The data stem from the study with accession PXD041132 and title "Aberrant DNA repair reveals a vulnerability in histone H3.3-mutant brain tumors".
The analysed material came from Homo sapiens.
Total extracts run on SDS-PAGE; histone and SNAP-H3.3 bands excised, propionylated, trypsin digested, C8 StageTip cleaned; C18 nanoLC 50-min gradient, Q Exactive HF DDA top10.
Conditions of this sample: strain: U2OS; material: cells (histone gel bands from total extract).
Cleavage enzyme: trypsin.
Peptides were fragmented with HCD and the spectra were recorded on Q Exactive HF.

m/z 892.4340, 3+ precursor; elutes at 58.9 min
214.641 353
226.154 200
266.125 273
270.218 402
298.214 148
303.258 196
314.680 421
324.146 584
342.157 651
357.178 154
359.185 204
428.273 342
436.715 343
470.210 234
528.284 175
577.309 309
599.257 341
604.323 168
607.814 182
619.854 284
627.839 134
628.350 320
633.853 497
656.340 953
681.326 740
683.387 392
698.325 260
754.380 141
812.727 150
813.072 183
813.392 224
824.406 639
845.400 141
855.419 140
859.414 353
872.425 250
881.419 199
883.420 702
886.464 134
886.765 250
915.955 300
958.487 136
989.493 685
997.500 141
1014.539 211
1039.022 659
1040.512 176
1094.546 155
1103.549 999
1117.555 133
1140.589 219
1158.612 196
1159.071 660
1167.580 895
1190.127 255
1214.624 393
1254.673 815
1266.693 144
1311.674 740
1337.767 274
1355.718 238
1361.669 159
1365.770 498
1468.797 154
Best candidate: GFHQEVFLGK(prop)DLGGFDEDAEPRR (prob. 40%)
Neutral mass: 2674.280 Da
Fragment assignments:
428.273,y3
214.641,y3++
628.350,y5
314.680,y5++
872.425,y7
436.715,y7++
1361.669,y12
681.326,y12++
859.414,y15++
915.955,y16++
989.493,y17++
1039.022,y18++
1103.549,y19++
1167.580,y20++
824.406,y21+++
342.157,b3
470.210,b4
599.257,b5
698.325,b6
845.400,b7
958.487,b8
1094.546,y19-H2O++
1159.071,y20-NH3++
324.146,b3-H2O
997.500,b9-H2O
886.765,precursor-NH3+++
266.125,internal HQ
357.178,internal QEV